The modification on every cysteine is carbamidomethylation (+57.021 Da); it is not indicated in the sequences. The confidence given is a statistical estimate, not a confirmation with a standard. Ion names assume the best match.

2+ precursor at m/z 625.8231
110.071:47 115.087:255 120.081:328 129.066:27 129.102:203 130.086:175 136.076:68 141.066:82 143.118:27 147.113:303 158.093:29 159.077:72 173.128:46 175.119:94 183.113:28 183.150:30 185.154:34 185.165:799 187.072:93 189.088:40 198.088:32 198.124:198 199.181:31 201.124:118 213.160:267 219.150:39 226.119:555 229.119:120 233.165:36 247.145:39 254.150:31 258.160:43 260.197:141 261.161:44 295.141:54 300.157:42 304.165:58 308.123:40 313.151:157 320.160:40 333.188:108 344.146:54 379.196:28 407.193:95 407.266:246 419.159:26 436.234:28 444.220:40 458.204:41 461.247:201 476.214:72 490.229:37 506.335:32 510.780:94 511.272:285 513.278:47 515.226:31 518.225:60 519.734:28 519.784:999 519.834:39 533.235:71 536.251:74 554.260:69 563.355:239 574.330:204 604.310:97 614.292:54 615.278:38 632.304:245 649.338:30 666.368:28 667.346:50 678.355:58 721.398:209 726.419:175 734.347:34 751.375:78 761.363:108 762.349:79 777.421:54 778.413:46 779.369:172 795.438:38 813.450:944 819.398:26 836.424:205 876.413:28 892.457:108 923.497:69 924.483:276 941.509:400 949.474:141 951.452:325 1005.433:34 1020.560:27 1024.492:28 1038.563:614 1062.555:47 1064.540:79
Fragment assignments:
  175.119 y(1) +R
  436.234 y(3) +NF
  678.355 y(5) +EL
  777.421 y(6) +V
  892.457 y(7) +D
  949.474 y(8) +G
  1062.555 y(9) +I
  189.088 b(2) +TS
  158.093 y(1)-NH3
  120.081 immonium F
Hits:
1) TSIGDVELNFR [highly likely, 90%]
Elemental formula: C54H87N15O19; Calculated mass: 1249.6303 Da; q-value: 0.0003
Looks chimeric with: VLPQSYGVFIK [z=2] - y(1) 147.113, b(2) 213.160, y(2) 260.197, y(3) 407.266, y(4) 506.335, y(5) 563.355, y(6) 726.419, y(7) 813.450, y(8) 941.509, y(9) 1038.563

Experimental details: Digestion protease: trypsin. Mass spectrometer Orbitrap Exploris 480, fragmentation HCD.